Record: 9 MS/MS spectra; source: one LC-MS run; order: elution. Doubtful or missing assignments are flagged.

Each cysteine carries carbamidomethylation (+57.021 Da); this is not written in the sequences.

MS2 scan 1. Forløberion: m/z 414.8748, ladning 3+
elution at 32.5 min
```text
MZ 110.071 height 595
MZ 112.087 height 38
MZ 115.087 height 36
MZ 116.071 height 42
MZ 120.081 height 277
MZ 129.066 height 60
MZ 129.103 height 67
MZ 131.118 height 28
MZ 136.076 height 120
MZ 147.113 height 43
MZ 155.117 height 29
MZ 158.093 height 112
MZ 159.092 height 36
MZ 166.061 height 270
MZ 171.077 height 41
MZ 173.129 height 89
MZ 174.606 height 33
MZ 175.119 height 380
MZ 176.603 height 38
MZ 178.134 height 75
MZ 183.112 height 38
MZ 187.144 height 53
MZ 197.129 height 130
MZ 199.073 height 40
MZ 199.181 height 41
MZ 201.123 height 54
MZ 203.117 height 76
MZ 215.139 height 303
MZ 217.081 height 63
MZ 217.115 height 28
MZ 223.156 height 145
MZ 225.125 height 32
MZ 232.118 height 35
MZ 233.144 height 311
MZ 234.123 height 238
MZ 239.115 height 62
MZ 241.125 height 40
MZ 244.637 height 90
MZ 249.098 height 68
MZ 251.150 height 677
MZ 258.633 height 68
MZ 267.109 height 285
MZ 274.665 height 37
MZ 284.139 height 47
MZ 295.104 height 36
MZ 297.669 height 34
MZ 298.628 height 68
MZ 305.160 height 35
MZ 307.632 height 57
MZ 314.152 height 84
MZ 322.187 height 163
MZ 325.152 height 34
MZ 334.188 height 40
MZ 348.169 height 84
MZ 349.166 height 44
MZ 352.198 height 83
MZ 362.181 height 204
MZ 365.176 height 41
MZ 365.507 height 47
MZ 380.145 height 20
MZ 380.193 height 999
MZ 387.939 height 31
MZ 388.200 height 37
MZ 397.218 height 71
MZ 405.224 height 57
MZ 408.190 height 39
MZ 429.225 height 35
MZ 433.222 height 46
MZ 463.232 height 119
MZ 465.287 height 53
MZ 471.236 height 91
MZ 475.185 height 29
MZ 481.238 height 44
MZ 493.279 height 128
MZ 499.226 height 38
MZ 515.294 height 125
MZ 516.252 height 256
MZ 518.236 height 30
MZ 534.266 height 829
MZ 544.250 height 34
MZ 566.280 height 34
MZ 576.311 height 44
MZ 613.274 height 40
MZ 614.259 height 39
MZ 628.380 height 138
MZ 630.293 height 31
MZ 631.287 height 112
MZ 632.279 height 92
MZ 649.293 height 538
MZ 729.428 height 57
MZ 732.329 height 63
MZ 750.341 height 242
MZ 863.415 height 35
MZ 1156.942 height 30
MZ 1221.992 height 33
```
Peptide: LHEITN(-17.03)ETFR
How sure: 75%
Other candidates: none
Measured neutral mass: 1241.603 Da
Assigned peaks: 380.193 b3; 534.266 y4-H2O; 251.150 b2; 110.071 H immonium; 649.293 y5; 175.119 y1; 215.139 int(IT); 267.109 int(HE); 120.081 F immonium; 750.341 y6; 362.181 b3-H2O; 322.187 y2; 223.156 a2; 197.129 int(IT-H2O); 493.279 b4; 158.093 y1-NH3; 631.287 y5-H2O; 352.198 a3; 203.117 y3-H2O²⁺; 249.098 int(HE-H2O); 732.329 y6-H2O; 239.115 int(HE-CO); 405.224 y3-H2O; 187.144 int(IT-CO); 481.238 int(HEIT); 576.311 b5-H2O; 171.077 int(TN(-17.03)-CO); 199.073 int(TN(-17.03)); 112.087 R-NH3 immonium; 305.160 y2-NH3; 325.152 y5²⁺; 297.669 b5²⁺; 475.185 int(N(-17.03)ETF)

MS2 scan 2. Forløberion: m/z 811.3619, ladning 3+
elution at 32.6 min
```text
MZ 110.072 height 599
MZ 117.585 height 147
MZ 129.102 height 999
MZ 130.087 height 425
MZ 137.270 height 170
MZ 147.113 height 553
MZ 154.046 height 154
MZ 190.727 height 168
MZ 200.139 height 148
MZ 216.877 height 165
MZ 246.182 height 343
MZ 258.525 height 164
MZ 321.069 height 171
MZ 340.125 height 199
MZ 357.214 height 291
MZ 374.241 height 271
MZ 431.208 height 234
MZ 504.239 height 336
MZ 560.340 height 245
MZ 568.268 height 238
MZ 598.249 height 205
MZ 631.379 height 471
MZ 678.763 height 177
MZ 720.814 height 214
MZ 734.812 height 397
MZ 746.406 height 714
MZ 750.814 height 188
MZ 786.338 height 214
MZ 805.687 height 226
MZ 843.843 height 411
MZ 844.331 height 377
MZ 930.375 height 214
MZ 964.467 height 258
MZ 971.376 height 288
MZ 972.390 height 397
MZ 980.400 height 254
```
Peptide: not identified
Measured neutral mass: 2431.064 Da

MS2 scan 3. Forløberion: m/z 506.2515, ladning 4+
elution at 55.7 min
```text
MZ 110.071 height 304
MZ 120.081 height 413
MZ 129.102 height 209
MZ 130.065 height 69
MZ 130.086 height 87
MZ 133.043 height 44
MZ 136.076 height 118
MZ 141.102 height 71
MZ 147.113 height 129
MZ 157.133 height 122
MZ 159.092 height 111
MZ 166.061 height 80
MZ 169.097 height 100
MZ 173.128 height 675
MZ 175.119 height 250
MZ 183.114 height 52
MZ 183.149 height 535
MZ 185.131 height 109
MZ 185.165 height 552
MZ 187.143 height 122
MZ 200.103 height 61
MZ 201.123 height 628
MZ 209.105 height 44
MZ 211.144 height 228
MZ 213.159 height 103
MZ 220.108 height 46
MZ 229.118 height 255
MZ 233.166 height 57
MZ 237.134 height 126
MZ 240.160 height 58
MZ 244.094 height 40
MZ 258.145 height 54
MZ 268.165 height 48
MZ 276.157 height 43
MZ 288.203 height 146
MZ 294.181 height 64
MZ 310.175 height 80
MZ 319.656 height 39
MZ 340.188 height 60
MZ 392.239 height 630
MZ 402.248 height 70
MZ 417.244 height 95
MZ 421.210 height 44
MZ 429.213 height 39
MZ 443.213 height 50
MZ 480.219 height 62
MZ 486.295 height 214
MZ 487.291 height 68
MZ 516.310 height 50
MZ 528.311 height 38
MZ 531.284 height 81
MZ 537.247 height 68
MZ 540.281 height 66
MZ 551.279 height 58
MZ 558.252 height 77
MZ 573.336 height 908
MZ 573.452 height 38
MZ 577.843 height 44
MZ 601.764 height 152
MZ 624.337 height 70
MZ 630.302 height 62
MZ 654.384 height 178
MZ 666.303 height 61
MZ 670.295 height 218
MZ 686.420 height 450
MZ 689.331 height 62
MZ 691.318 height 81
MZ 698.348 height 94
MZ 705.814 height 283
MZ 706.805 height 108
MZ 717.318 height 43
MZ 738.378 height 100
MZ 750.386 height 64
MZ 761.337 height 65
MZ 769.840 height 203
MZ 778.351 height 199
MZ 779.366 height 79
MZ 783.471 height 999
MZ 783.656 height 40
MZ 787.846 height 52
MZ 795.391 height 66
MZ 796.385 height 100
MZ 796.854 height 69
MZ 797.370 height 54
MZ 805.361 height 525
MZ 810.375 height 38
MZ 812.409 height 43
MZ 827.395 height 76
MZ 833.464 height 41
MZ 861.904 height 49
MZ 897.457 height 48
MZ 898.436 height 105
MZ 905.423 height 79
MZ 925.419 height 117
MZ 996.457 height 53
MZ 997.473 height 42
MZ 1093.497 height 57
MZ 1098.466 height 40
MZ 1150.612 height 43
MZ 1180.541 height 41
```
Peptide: no peptide assigned
Measured neutral mass: 2020.977 Da

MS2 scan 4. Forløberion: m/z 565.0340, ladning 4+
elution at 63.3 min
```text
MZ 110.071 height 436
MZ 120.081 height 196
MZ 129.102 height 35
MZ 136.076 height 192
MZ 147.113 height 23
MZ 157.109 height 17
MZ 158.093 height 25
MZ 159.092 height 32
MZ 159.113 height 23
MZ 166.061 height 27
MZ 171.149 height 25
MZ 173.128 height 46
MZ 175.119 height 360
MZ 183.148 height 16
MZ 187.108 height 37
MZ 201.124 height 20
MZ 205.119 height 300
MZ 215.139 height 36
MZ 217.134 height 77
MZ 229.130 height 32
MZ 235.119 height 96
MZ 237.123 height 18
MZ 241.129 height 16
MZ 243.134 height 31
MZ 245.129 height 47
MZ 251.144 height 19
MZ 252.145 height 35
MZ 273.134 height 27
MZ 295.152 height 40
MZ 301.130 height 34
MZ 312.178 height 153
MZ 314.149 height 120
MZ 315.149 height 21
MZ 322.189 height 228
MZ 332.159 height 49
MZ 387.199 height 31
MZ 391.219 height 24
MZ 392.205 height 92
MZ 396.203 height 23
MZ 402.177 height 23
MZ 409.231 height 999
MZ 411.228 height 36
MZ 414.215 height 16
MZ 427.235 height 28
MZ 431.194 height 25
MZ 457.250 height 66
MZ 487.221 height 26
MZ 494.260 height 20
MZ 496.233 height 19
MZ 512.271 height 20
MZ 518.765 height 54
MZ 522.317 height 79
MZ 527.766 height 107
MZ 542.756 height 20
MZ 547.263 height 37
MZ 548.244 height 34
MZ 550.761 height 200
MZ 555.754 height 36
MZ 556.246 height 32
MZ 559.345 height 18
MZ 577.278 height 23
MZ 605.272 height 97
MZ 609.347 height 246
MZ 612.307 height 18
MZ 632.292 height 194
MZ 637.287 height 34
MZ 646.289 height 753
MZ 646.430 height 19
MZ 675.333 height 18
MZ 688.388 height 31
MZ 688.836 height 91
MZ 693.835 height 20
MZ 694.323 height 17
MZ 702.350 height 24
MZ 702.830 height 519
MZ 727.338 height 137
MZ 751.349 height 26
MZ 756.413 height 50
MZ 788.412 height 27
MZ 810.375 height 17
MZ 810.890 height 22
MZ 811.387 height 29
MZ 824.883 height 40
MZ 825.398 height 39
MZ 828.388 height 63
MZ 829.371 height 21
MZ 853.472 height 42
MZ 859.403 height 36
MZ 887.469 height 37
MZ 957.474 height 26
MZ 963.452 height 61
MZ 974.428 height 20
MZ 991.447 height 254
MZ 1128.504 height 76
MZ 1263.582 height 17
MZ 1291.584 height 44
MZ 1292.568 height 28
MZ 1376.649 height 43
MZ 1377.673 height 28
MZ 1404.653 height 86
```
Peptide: TREPQDTYHYLPFSLPHR
How sure: 99%
Other candidates: none
Share of listed intensity explained: 75%
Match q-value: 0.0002
Species: Homo sapiens
Measured neutral mass: 2256.107 Da
Assigned peaks: 409.231 y3; 646.289 b10²⁺; 702.830 b11²⁺; 110.071 H immonium; 175.119 y1; 205.119 y3²⁺; 991.447 b8; 609.347 y5; 120.081 F immonium; 136.076 Y immonium; 312.178 y2; 727.338 b6; 314.149 int(PFS-H2O); 235.119 int(PH); 392.205 y3-NH3; 1404.653 b11; 522.317 y4; 217.134 int(PF-CO); 1128.504 b9; 828.388 b7; 963.452 a8; 756.413 y6; 332.159 int(PFS); 245.129 int(PF); 173.128 int(SL-CO); 1291.584 b10; 853.472 y7; 295.152 y2-NH3; 824.883 b13²⁺; 555.754 b9-H2O²⁺; 859.403 b14-H2O²⁺; 301.130 int(YH); 637.287 b10-H2O²⁺; 556.246 b9-NH3²⁺; 387.199 b3; 427.235 y7²⁺; 273.134 int(YH-CO); 751.349 b12²⁺; 487.221 b8-H2O²⁺; 158.093 y1-NH3; 431.194 b10³⁺; 391.219 y3-H2O; 577.278 int(YHYL); 402.177 int(TYH); 201.124 int(SL); 974.428 b8-NH3; 693.835 b11-H2O²⁺; 496.233 b8²⁺; 612.307 b5; 1263.582 a10; 810.375 b7-H2O; 694.323 b11-NH3²⁺; 157.109 y1-H2O; 241.129 b2-NH3; 414.215 int(HYL)

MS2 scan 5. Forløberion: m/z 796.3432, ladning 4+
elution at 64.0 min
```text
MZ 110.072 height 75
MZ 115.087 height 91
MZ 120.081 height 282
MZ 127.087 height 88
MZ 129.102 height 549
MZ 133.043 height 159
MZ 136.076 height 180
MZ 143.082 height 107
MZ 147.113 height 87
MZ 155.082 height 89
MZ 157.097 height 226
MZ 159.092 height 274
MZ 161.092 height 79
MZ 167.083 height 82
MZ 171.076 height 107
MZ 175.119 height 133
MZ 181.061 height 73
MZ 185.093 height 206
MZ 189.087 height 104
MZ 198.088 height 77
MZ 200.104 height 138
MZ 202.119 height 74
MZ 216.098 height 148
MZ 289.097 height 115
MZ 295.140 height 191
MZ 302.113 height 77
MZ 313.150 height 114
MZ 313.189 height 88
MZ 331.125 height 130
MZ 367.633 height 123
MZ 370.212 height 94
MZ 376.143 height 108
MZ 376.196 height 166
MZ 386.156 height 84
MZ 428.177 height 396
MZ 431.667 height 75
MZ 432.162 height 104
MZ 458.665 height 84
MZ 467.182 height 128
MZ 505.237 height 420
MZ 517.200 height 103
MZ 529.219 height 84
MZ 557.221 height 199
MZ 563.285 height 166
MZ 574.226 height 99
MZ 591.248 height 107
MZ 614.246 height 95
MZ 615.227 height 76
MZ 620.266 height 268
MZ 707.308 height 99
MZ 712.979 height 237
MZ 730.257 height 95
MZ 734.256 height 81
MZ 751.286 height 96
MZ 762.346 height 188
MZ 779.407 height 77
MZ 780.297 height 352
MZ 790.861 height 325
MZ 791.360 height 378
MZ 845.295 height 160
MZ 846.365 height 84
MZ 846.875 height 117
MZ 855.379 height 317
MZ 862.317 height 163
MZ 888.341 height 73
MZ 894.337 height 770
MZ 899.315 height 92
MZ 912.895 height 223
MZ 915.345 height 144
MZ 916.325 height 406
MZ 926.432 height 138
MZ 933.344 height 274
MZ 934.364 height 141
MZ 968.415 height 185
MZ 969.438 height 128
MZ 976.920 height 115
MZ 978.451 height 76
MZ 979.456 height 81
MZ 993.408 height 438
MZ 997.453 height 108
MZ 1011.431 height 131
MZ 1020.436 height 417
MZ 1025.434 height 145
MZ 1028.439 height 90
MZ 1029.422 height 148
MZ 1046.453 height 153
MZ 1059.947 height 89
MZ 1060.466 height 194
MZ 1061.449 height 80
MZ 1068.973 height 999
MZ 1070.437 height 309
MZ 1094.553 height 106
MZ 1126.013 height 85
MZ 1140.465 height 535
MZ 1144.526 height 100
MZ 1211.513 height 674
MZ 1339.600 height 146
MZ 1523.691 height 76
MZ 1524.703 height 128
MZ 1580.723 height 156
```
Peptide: WN(+0.98)NTGCQALPSQDEGPSKAFVNCDENSR
How sure: 90%
Other candidates: WNN(+0.98)TGCQALPSQDEGPSKAFVNCDENSR (prob. 5%)
Share of listed intensity explained: 74%
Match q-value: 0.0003
Species: Homo sapiens
Measured neutral mass: 3181.344 Da
Assigned peaks, taking the likeliest candidate: 1068.973 y19²⁺; 894.337 y7; 1211.513 y10; 1140.465 y9; 993.408 y8; 505.237 y4; 1020.436 y18²⁺; 916.325 b8-NH3; 428.177 int(PSQD); 791.360 y14²⁺ 13C; 780.297 y6; 790.861 y14²⁺; 855.379 y15²⁺; 120.081 F immonium; 159.092 W immonium; 933.344 b8; 620.266 y5; 712.979 y19³⁺; 157.097 int(PS-CO); 912.895 y16²⁺; 185.093 int(PS); 557.221 int(PSQDE); 1060.466 y19-NH3²⁺; 295.140 int(PSQ-H2O); 762.346 y13²⁺; 968.415 y17-NH3²⁺; 376.196 y3; 862.317 b7; 845.295 b7-NH3; 133.043 C(cam) immonium; 1580.723 y14; 1046.453 b9; 216.098 int(NT); 1029.422 b9-NH3; 1339.600 y11; 915.345 b8-H2O; 200.104 int(QA); 175.119 y1; 1011.431 y18-H2O²⁺; 331.125 int(N(+0.98)NT); 1524.703 y13 13C; 846.875 y15-NH3²⁺; 289.097 int(CQ); 976.920 y17²⁺; 313.150 int(PSQ); 517.200 b4; 574.226 b5; 614.246 int(PSQDEG); 370.212 int(GPSK); 1028.439 b9-H2O; 1059.947 y19-H2O²⁺; 155.082 int(GP); 313.189 int(QAL); 127.087 int(GP-CO); 846.365 y15-H2O²⁺; 167.083 int(PS-H2O); 734.256 b6; 1061.449 p³⁺; 198.088 int(NT-H2O); 302.113 b2; 1523.691 y13

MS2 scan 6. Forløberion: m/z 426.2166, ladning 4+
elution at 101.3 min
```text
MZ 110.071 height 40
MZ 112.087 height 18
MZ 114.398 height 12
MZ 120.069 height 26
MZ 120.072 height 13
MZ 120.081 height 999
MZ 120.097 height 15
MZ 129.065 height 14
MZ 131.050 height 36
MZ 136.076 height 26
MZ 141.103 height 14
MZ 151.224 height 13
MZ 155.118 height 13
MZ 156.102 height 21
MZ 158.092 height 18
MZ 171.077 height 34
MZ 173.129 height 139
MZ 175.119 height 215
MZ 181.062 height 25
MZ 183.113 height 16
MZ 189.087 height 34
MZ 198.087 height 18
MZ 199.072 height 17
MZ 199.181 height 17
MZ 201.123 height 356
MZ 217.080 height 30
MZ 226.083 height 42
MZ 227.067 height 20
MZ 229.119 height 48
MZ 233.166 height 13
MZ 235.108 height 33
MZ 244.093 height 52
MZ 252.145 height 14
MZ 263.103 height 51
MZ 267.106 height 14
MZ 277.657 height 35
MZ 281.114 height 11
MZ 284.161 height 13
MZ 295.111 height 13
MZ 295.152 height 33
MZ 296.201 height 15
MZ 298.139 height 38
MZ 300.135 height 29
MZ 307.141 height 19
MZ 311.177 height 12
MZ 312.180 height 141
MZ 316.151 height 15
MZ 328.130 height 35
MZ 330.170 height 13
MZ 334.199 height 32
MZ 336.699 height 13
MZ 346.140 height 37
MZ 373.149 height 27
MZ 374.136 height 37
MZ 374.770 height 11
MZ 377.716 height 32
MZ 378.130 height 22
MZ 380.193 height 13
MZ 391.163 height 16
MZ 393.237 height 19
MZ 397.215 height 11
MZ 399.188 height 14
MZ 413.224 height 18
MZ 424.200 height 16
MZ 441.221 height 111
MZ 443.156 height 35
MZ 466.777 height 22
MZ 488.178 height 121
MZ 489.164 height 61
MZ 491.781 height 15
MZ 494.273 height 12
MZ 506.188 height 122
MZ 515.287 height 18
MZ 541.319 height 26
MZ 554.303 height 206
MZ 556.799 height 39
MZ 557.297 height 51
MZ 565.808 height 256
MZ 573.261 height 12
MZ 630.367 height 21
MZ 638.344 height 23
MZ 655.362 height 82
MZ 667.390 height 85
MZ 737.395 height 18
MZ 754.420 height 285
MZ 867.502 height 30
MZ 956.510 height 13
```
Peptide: QDFN(+0.98)ITDISLLEHR
How sure: 90%
Other candidates: none
Share of listed intensity explained: 75%
Species: Homo sapiens
Measured neutral mass: 1700.837 Da
Assigned peaks: 120.081 F immonium; 201.123 int(IS); 754.420 y6; 175.119 y1; 554.303 y4; 312.180 y2; 173.129 int(IS-CO); 506.188 b4; 488.178 b4-H2O; 441.221 y3; 667.390 y5; 489.164 b4-NH3; 244.093 b2; 263.103 int(DF); 229.119 int(N(+0.98)I); 226.083 b2-H2O; 110.071 H immonium; 298.139 int(DIS-H2O); 374.136 b3-NH3; 277.657 y4²⁺; 189.087 int(TD-CO); 235.108 int(DF-CO); 295.152 y2-NH3; 377.716 y6²⁺; 334.199 y5²⁺; 217.080 int(TD); 867.502 y7; 373.149 b3-H2O; 378.130 int(DFN(+0.98)); 227.067 b2-NH3; 737.395 y6-NH3; 112.087 R-NH3 immonium; 158.092 y1-NH3; 199.072 int(TD-H2O); 424.200 y3-NH3; 391.163 b3; 183.113 int(IS-H2O); 316.151 int(DIS); 252.145 y6³⁺; 380.193 int(LEH)

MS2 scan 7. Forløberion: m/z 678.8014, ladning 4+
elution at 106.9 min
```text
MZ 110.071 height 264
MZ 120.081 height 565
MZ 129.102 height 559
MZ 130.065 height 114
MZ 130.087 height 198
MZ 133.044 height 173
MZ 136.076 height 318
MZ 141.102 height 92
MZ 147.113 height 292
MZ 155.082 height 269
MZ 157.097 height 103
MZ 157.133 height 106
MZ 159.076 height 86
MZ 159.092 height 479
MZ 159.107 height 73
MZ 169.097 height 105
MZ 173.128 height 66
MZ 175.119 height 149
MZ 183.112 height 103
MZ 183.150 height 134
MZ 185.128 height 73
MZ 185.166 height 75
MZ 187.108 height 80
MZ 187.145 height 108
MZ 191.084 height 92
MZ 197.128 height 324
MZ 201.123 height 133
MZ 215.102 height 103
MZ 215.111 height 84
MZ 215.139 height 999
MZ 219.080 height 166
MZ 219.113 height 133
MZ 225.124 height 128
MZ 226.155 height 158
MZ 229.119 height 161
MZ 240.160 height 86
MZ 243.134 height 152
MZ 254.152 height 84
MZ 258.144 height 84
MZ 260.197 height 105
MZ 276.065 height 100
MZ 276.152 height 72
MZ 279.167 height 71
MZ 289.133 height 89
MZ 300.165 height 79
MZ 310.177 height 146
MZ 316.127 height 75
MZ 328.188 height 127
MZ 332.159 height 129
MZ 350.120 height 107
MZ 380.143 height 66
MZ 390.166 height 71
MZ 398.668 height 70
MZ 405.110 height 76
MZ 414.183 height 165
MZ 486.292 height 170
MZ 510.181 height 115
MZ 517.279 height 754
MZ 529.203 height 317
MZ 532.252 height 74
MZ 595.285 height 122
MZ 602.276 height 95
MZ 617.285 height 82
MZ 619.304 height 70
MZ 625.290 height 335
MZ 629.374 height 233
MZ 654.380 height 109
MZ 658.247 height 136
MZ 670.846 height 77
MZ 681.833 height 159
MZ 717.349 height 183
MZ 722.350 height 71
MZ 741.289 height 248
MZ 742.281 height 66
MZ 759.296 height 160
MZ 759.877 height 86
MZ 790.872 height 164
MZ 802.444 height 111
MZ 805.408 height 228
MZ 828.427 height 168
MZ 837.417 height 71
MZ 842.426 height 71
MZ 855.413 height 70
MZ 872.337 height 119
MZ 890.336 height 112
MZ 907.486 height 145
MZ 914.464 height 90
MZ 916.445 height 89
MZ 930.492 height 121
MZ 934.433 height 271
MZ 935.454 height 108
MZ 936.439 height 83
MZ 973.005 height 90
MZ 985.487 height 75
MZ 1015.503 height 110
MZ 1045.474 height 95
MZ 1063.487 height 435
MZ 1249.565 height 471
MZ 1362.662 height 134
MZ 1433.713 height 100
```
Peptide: ELPGVCN(+0.98)ETMM(+15.99)ALWEECKPCLK
How sure: 90%
Other candidates: none
Share of listed intensity explained: 44%
Species: Homo sapiens
Measured neutral mass: 2711.176 Da
Assigned peaks: 215.139 a2; 517.279 y4; 129.102 y1-H2O; 159.092 W immonium; 1249.565 y9; 1063.487 y8; 625.290 y9²⁺; 147.113 y1; 934.433 y7; 805.408 y6; 130.087 y1-NH3; 717.349 y11²⁺; 133.044 C(cam) immonium; 414.183 int(PGVC); 790.872 y12²⁺; 681.833 y10²⁺; 243.134 b2; 658.247 int(PGVCN(+0.98)E); 1362.662 y10; 225.124 b2-H2O; 350.120 int(MM(+15.99)A); 260.197 y2; 1433.713 y11; 1045.474 y8-H2O; 916.445 y7-H2O; 254.152 int(PGV); 405.110 int(CN(+0.98)E); 532.252 y8²⁺

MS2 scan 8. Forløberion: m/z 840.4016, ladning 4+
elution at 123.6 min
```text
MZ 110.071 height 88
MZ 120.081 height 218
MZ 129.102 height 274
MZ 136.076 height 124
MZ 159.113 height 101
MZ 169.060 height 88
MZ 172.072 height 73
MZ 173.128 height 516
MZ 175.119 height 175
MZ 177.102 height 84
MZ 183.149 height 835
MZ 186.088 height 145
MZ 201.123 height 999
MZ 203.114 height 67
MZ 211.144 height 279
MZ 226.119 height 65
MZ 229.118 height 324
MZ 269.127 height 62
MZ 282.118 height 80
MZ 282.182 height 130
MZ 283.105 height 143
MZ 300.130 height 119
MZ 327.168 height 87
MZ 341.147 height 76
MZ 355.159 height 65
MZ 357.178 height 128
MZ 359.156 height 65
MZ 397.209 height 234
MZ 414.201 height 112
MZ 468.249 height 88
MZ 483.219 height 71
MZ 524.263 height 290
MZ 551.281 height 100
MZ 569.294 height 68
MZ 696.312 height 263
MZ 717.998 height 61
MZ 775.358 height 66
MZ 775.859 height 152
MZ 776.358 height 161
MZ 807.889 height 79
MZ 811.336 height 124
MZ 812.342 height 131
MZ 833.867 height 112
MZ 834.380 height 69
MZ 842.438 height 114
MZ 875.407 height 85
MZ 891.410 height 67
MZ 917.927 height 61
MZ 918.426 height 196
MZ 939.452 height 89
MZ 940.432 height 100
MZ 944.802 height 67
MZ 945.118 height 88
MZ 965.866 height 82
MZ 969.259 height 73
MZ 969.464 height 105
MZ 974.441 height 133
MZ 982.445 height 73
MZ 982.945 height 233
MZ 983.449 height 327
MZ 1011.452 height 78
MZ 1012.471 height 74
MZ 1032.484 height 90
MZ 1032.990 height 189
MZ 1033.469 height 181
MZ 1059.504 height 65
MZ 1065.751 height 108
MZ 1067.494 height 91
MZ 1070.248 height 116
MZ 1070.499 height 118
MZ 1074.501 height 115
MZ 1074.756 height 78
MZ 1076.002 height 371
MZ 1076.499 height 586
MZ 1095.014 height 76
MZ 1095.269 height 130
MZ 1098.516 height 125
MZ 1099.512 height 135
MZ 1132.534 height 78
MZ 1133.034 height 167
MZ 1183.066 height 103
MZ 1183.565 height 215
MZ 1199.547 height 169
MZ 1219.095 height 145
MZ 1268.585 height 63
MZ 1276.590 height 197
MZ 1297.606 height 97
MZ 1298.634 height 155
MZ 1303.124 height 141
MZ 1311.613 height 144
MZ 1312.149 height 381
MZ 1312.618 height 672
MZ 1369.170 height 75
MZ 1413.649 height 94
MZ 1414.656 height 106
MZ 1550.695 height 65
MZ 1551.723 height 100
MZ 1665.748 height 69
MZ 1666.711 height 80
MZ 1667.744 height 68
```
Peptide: no reliable match
Measured neutral mass: 3357.577 Da

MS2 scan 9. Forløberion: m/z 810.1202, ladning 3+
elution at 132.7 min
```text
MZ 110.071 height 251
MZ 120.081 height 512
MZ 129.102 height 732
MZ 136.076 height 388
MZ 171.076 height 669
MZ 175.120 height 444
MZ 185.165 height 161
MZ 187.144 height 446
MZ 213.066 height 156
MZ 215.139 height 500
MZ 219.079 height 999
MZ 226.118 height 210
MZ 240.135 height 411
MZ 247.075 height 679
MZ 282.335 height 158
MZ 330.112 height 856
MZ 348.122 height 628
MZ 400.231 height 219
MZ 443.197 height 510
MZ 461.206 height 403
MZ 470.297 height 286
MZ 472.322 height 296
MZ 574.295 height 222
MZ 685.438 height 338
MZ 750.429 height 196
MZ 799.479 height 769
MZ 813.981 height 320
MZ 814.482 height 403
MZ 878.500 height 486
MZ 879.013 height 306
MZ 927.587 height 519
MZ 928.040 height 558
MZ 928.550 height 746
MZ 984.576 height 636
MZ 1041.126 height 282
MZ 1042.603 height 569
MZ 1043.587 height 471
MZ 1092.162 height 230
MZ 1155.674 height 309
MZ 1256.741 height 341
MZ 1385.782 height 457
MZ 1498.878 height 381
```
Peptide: N(+0.98)MTLLVEKLETLDKNNVLAIR
How sure: 98%
Other candidates: none
Share of listed intensity explained: 71%
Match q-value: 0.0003
Species: Homo sapiens
Measured neutral mass: 2427.339 Da
Assigned peaks: 219.079 a2; 330.112 b3-H2O; 799.479 y7; 247.075 b2; 984.576 y17²⁺; 348.122 b3; 1042.603 y9; 928.040 y16²⁺; 927.587 y8; 443.197 b4-H2O; 215.139 int(TL); 878.500 y15²⁺; 1043.587 b9; 1385.782 y12; 187.144 int(TL-CO); 175.120 y1; 461.206 b4; 814.482 y14²⁺ 13C; 1498.878 y13; 1256.741 y11; 685.438 y6; 813.981 y14²⁺; 1155.674 y10; 472.322 y4; 470.297 int(LVEK); 1041.126 y18²⁺; 574.295 b5

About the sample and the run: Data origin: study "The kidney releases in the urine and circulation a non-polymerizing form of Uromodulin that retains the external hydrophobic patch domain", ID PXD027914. The sample under study is from Homo sapiens. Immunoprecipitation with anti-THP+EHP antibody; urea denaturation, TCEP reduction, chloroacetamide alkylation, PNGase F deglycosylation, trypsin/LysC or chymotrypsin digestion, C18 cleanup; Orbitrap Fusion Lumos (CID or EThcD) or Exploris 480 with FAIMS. Sample details: material: urine; method: Orbitrap Exploris 480, FAIMS 3 compensation voltages, 180 min gradient. Digestion protease: trypsin. Fragmentation = HCD.